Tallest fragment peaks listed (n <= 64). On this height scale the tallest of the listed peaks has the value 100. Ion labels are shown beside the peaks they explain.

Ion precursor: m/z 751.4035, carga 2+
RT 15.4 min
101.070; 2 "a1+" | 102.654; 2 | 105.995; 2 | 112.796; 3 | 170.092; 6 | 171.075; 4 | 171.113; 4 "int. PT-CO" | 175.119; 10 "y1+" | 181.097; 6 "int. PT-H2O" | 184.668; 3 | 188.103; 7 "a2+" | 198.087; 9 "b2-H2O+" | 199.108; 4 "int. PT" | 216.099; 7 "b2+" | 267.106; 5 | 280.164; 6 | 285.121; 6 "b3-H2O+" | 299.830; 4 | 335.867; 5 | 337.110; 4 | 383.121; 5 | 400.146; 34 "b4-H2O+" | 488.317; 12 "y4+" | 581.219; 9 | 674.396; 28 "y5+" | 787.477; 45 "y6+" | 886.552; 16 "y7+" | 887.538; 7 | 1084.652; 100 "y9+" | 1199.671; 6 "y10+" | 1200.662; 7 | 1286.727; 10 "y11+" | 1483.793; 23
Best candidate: QSSDPTVLWSLIR (very strong, 99%)
Explained intensity: 76%
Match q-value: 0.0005
Neutral mass: 1500.792 Da

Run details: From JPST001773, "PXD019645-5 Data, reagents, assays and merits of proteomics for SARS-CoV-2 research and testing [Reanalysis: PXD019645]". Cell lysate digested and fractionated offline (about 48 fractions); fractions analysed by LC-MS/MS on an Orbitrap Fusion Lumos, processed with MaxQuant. Enzyme used for proteolysis: trypsin. Acquisition was done on Orbitrap Fusion Lumos.